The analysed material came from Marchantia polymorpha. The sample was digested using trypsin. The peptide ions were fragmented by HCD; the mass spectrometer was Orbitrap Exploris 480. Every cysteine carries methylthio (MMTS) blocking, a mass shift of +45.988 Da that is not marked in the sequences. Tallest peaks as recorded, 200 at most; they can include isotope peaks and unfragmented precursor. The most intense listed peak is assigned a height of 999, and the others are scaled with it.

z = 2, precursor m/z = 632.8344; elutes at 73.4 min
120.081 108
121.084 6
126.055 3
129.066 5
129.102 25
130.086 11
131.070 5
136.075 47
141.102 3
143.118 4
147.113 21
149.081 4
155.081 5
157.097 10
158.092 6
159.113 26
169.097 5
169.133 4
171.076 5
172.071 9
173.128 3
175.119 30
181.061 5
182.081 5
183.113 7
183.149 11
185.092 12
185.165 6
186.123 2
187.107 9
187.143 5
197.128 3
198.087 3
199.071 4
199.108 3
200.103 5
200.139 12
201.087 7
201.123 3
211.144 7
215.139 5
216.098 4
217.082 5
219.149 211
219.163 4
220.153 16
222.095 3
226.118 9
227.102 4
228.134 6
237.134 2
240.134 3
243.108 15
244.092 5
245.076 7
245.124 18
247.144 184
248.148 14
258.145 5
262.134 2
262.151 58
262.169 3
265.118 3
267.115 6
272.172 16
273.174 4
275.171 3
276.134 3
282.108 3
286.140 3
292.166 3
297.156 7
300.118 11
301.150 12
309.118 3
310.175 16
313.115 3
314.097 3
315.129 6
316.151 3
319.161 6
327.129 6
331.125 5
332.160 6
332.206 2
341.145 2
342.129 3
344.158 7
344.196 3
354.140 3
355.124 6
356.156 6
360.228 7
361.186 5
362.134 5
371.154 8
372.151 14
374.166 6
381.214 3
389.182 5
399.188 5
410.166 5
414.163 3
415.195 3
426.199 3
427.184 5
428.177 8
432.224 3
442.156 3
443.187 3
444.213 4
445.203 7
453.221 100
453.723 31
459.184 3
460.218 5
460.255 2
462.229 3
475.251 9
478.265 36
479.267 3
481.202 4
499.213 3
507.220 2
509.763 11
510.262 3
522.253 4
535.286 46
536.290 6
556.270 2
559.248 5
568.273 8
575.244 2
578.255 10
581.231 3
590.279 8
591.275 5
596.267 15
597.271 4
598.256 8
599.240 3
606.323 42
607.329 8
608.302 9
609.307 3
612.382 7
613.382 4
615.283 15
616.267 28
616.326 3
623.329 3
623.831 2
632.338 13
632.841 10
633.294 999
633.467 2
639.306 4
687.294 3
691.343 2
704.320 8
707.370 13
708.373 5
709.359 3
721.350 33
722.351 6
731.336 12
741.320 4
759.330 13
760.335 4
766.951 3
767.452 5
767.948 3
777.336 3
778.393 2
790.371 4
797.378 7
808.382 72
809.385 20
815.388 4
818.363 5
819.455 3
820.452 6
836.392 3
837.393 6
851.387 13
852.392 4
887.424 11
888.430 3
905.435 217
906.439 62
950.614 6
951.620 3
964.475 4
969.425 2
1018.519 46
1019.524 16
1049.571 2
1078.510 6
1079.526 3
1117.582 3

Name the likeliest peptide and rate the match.
FVLPSDAGPAYK
Chance of being right: 90%
Close rivals: n/a

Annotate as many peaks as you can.
| m/z | ion |
|---|---|
| 120.081 | Imm-F |
| 121.084 | Imm-F isotope |
| 129.066 | internal AG |
| 129.102 | y1-18 |
| 130.086 | y1-17 |
| 136.075 | Imm-Y |
| 141.102 | internal PA-28 |
| 147.113 | y1 |
| 155.081 | internal GP |
| 157.097 | internal PS-28 |
| 169.097 | internal PA |
| 183.149 | internal LP-28 |
| 185.092 | internal PS |
| 211.144 | internal LP |
| 219.149 | a2 |
| 220.153 | a2 isotope |
| 226.118 | internal AGP |
| 244.092 | internal DAG |
| 247.144 | b2 |
| 248.148 | b2 isotope |
| 282.108 | internal PSD-18 |
| 292.166 | y2-18 |
| 297.156 | internal AGPA |
| 300.118 | internal PSD |
| 310.175 | y2 |
| 331.125 | internal SDAG |
| 332.160 | internal PAY |
| 341.145 | internal DAGP |
| 360.228 | b3 |
| 371.154 | internal PSDA |
| 381.214 | y3 |
| 389.182 | internal GPAY |
| 428.177 | internal PSDAG |
| 444.213 | y9-18(2+) |
| 453.221 | y9(2+) |
| 453.723 | y9(2+) isotope |
| 460.255 | y4-18 |
| 478.265 | y4 |
| 479.267 | y4 isotope |
| 509.763 | y10(2+) |
| 510.262 | y10(2+) isotope |
| 535.286 | y5 |
| 536.290 | y5 isotope |
| 606.323 | y6 |
| 607.329 | y6 isotope |
| 704.320 | y7-17 |
| 721.350 | y7 |
| 722.351 | y7 isotope |
| 790.371 | y8-18 |
| 808.382 | y8 |
| 809.385 | y8 isotope |
| 887.424 | y9-18 |
| 888.430 | y9-18 isotope |
| 905.435 | y9 |
| 906.439 | y9 isotope |
| 1018.519 | y10 |
| 1019.524 | y10 isotope |
| 1117.582 | y11 |

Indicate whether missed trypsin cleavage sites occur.
None present.